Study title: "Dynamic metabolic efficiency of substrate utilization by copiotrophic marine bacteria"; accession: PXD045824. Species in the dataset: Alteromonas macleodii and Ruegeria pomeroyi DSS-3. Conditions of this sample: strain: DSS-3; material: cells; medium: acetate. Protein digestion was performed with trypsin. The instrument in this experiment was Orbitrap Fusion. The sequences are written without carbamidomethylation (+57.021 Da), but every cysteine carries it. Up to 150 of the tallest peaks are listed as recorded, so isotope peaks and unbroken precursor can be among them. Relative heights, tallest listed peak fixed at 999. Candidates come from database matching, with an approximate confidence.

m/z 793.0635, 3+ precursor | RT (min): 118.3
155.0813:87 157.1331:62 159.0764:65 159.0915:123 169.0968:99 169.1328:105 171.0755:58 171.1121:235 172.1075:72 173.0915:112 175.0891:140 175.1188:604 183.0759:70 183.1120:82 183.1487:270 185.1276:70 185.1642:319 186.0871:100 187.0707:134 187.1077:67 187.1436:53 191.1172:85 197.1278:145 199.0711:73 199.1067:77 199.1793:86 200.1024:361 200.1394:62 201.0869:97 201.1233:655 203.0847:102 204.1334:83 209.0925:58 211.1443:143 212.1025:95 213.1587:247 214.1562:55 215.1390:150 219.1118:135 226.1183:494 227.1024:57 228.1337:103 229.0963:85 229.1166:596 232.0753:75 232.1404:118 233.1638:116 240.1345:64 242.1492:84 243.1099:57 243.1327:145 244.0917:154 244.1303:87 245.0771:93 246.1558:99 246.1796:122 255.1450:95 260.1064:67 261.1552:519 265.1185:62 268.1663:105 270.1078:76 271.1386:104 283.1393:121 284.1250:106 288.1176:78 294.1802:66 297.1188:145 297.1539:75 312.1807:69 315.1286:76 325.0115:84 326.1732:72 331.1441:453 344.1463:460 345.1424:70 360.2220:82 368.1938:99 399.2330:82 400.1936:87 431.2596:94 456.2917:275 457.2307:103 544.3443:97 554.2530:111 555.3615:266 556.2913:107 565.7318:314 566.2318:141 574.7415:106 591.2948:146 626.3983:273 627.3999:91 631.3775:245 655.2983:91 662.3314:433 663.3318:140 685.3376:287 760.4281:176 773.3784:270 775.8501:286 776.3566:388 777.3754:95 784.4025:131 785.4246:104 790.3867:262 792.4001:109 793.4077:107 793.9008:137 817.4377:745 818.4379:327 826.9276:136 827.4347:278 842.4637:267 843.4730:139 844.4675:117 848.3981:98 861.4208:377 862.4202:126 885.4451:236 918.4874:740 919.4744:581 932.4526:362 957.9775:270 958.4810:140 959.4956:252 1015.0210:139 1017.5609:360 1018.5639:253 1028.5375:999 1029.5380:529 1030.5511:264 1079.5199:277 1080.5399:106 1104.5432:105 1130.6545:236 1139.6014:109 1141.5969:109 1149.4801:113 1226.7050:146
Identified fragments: 246.1796 (y2), 544.3443 (y6), 631.3775 (y7), 760.4281 (y8), 817.4377 (y9), 918.4874 (y10), 1017.5609 (y11), 1130.6545 (y12), 203.0847 (b2), 331.1441 (b3), 1015.0210 (y20-H2O 2+), 1079.5199 (y21-NH3 2+), 175.0891 (a2), 818.4379 (y9 isotope), 1018.5639 (y11 isotope)
Peptide call: MAQMQEDLNSVLVTGESGAGLVK - very likely
Modifications: none
Molecular formula: C99H169N27O36S2
Calculated mass: 2376.1665 Da
Precursor mass error: +0.9 ppm
Bonds covered: 10 of 22
Protein match: Nucleoid-associated protein SPO3570 (SPO3570, Q5LMJ3)
Measured neutral mass: 2376.169 Da
Order not fixed by the main ion series: M1-A2, M4-V11, G18-L21, V22-K23